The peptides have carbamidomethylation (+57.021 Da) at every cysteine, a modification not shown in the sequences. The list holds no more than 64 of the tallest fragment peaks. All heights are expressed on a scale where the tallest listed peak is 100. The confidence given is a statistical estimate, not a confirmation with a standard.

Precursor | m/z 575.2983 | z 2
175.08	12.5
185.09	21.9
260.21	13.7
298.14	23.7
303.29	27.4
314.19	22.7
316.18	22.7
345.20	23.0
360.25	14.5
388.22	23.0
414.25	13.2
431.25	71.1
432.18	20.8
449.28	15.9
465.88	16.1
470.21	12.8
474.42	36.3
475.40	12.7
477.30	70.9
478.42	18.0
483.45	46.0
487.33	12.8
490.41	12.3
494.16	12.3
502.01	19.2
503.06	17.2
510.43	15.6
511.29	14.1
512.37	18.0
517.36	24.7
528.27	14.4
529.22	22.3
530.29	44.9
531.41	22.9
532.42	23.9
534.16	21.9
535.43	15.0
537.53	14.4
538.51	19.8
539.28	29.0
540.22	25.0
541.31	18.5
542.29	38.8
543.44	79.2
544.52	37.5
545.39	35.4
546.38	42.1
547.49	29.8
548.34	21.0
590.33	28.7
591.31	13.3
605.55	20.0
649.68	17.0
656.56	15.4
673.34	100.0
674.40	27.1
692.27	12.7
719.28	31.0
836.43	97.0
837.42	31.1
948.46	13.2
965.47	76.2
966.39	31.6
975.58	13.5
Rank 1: AIEYIEQQR [very high, 99%]
Mods: none
Chemical formula: C50H80N14O17
Theoretical neutral mass: 1148.5826 Da
Error: -0.5 ppm
Share of listed intensity explained: 45%
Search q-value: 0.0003
Source protein: Uncharacterized protein (TCDM_02058, V5B747)
Protein positions: 413-421
Taxon: Trypanosoma cruzi
Fragment assignments: {"175.08": "y1", "185.09": "b2", "303.29": "y2", "314.19": "b3", "414.25": "y3-NH3", "431.25": "y3", "432.18": "y3 M+1", "449.28": "a4", "477.30": "b4", "478.42": "b4 M+1", "483.45": "y7^2", "590.33": "b5", "591.31": "b5 M+1", "673.34": "y5", "674.40": "y5 M+1", "719.28": "b6", "836.43": "y6", "837.42": "y6 M+1", "948.46": "y7-NH3", "965.47": "y7", "966.39": "y7 M+1", "975.58": "b8"}

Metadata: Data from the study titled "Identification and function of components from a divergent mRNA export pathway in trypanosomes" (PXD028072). Source species: Trypanosoma cruzi Dm28c. Protein cleavage by trypsin. Analysis was carried out on LTQ Orbitrap XL ETD. MS2 resolution: low (0.5 m/z tolerance).